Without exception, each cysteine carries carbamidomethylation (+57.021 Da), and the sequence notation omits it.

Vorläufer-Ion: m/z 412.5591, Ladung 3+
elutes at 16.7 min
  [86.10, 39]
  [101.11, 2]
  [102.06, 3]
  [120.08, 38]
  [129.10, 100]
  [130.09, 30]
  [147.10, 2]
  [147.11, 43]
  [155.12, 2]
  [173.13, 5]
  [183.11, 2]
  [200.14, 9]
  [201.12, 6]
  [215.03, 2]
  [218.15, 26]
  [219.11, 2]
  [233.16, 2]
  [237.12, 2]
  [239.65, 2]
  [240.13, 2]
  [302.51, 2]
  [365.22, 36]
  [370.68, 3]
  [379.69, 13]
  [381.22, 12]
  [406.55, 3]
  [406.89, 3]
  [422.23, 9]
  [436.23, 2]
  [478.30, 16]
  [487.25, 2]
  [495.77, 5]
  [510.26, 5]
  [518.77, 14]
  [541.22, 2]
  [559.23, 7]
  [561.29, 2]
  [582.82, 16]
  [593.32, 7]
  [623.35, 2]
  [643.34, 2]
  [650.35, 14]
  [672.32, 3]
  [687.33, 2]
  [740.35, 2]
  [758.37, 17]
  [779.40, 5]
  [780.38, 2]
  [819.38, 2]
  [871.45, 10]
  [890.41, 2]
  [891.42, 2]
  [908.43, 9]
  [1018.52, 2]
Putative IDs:
  AKKEEGDIFAK, probability 0.99
Modified residues: none
Precursor error: -0.2 ppm
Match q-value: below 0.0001
Protein match: Large ribosomal subunit protein eL6 (A0A7M7QWL5)
Location: 207-217
Order taken from the database: none
Interpreted peaks: 129.10 -> y(1)-H2O | 147.11 -> y(1) | 86.10 -> immonium L/I | 120.08 -> immonium F | 365.22 -> y(3) | 130.09 -> y(1)-NH3 | 218.15 -> y(2) | 758.37 -> b(7) | 582.82 -> y(10)++ | 478.30 -> y(4) | 518.77 -> y(9)++ | 650.35 -> y(6) | 379.69 -> b(7)++ | 871.45 -> b(8) | 908.43 -> y(8) | 200.14 -> b(2) | 593.32 -> y(5) | 201.12 -> y(2)-NH3 | 510.26 -> y(9)-NH3++ | 779.40 -> y(7) | 102.06 -> immonium E | 406.89 -> precursor-NH3+++ | 370.68 -> b(7)-H2O++ | 406.55 -> precursor-H2O+++ | 436.23 -> b(8)++ | 183.11 -> y(3)++ | 239.65 -> y(4)++ | 740.35 -> b(7)-H2O | 101.11 -> immonium K | 1018.52 -> b(9) | 891.42 -> y(8)-H2O M+1 | 890.41 -> y(8)-H2O | 219.11 -> FA internal | 643.34 -> b(6)

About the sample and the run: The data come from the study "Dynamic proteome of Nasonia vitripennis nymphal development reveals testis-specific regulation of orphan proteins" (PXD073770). Biological source: Nasonia vitripennis. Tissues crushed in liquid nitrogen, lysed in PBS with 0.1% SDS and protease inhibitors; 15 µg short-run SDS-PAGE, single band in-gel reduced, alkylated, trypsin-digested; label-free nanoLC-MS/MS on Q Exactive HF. Cleavage enzyme: trypsin. The instrument used was Q Exactive HF.